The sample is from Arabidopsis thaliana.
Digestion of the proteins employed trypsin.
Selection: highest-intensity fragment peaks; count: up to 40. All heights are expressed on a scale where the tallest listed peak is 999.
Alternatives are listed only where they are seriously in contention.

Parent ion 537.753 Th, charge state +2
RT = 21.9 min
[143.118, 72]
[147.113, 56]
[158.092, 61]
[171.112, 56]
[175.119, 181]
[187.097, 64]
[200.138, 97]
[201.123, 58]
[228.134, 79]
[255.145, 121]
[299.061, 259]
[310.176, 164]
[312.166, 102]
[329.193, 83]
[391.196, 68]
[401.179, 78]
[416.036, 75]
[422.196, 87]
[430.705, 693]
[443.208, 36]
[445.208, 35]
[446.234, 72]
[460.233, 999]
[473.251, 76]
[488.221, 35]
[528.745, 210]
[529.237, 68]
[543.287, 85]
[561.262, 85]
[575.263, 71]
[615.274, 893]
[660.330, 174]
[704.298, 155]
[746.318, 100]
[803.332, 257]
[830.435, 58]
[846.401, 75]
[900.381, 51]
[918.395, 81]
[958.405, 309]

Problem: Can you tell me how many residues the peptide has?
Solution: It contains 9 residues.

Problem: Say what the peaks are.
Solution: y1-NH3 (158.092) | y1 (175.119) | y2-NH3 (255.145) | y3-NH3 (312.166) | y3 (329.193) | int. DRE (401.179) | y7-NH3²⁺ (422.196) | y7²⁺ (430.705) | y4-NH3 (443.208) | y4 (460.233) | y8²⁺ (488.221) | p-H2O²⁺ (528.745) | p-NH3²⁺ (529.237) | y5 (575.263) | b5 (615.274) | y6 (704.298) | b6 (746.318) | b7 (803.332) | b8 (900.381) | y8-NH3 (958.405)

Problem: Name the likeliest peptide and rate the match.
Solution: VDREDMGPR, high, 99%

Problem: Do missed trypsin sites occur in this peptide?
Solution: 1 missed: after R3.

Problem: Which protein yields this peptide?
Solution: Zinc finger CCCH domain-containing protein 42 (At3g47120, Q9SD61), residues 273 to 281; number of other genes with the same peptide: 4.